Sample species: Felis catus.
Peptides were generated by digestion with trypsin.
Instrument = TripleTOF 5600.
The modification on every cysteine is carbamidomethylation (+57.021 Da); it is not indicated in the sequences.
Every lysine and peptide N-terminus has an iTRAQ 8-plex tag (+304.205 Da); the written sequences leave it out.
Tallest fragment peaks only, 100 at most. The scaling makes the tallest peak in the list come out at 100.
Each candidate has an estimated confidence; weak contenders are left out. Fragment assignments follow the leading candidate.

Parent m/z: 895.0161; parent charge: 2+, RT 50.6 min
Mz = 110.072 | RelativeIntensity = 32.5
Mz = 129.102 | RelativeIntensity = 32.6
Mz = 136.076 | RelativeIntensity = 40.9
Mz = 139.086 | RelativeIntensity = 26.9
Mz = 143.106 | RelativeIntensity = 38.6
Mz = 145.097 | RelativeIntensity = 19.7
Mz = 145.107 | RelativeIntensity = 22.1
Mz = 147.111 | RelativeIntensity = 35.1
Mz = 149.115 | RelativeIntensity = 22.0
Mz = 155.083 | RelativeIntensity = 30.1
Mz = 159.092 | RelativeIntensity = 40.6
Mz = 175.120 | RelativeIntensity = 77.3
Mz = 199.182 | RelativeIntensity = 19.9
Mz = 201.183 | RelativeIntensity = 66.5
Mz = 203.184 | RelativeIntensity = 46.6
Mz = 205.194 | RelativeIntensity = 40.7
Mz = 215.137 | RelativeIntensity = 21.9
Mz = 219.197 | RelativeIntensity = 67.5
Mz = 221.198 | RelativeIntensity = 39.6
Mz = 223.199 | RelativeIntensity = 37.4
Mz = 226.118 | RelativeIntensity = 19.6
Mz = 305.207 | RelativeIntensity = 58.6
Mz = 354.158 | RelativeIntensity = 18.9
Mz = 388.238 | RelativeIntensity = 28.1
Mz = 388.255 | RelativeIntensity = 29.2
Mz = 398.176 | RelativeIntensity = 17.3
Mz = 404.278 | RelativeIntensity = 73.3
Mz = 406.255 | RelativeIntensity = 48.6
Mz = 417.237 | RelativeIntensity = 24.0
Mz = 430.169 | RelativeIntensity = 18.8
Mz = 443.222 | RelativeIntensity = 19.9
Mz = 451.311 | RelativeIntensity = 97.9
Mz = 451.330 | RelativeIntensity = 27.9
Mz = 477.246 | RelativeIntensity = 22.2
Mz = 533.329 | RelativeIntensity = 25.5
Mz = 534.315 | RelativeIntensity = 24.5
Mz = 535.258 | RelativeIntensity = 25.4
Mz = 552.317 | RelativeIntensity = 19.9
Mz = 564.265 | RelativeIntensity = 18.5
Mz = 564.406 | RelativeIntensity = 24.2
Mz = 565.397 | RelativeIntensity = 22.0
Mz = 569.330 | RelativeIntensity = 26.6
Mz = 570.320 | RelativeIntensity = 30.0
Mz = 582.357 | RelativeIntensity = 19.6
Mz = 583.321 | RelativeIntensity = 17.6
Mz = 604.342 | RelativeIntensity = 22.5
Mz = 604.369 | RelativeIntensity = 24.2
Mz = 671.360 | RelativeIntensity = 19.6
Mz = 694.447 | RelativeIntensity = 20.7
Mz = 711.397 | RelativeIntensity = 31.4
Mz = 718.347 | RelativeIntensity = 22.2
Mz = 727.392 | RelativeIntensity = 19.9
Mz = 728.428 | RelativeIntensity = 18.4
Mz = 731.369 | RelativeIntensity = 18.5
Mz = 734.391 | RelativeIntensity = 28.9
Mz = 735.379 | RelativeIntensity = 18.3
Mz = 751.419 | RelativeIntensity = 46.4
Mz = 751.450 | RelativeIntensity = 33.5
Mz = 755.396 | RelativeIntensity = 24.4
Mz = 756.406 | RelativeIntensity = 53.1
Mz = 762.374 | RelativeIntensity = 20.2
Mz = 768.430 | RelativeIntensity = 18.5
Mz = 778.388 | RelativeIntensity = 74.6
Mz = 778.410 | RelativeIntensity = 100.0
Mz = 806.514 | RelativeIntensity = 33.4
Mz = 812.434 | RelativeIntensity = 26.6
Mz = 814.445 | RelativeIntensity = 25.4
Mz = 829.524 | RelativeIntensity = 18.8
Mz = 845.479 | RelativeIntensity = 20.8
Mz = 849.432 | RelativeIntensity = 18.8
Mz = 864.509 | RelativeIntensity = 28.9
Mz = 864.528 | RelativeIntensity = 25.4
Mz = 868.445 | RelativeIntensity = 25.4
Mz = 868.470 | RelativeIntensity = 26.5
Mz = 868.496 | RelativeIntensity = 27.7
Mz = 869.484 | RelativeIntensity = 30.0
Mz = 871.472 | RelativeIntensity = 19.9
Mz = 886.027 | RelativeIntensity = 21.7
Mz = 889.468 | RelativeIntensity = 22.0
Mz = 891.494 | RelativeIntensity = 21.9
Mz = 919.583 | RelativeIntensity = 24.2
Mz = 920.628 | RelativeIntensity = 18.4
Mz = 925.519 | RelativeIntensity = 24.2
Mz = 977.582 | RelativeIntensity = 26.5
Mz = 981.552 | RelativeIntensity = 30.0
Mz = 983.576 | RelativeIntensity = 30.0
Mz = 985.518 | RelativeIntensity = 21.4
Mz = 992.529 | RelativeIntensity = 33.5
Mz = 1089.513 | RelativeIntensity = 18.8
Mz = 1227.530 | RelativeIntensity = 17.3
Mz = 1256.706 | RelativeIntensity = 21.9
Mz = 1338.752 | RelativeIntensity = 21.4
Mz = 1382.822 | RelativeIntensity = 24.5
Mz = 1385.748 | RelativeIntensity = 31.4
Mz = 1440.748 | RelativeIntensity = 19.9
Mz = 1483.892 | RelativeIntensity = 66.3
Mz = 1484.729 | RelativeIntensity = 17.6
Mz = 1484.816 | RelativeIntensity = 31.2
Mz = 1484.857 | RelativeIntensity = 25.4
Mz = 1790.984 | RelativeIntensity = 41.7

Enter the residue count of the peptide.
10 residues in total.

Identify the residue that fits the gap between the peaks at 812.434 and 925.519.
The peaks are 113.085 apart, matching leucine or isoleucine (L/I) with residue mass 113.084.

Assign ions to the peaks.
451.311 -> y(1) +K, 711.397 -> y(3) +ME, 812.434 -> y(4) +T, 925.519 -> y(5) +I, 1256.706 -> y(8) +AFL, 1385.748 -> y(9) +E, 404.278 -> b(1) +V, 533.329 -> b(2) +E, 604.369 -> b(3) +A, 751.419 -> b(4) +F, 864.509 -> b(5) +L, 977.582 -> b(6) +I, 886.027 -> p-H2O²⁺, 305.207 -> whole tag

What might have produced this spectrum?
VEAFLITMEK [almost certain, 99%]

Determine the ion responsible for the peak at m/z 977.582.
At m/z 977.582: b(6), corresponding to the first 6 residues (VEAFLI), charge 1+.

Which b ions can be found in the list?
b1, b2, b3, b4, b5 and b6.

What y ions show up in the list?
y1, y3, y4, y5, y8 and y9.